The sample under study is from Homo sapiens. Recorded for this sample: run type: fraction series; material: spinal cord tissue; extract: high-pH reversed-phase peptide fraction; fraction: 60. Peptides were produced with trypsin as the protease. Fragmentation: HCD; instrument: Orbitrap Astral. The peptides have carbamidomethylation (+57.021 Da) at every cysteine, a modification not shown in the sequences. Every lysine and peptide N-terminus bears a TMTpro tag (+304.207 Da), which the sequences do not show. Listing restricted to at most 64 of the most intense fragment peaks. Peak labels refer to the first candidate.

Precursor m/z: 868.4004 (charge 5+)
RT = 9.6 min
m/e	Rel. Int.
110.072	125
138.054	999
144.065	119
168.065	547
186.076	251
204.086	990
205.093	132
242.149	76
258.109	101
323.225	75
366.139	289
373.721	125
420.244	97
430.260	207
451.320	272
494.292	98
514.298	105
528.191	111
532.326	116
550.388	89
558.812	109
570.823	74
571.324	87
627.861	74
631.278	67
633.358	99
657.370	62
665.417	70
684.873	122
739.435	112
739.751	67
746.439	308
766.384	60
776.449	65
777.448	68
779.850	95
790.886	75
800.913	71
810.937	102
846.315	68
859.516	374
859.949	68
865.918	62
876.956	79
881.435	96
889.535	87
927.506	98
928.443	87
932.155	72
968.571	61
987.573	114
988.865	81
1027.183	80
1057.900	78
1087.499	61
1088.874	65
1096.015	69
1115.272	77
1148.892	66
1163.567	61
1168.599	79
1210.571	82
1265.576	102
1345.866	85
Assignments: -
Candidate: no peptide assigned
Measured neutral mass: 4336.966 Da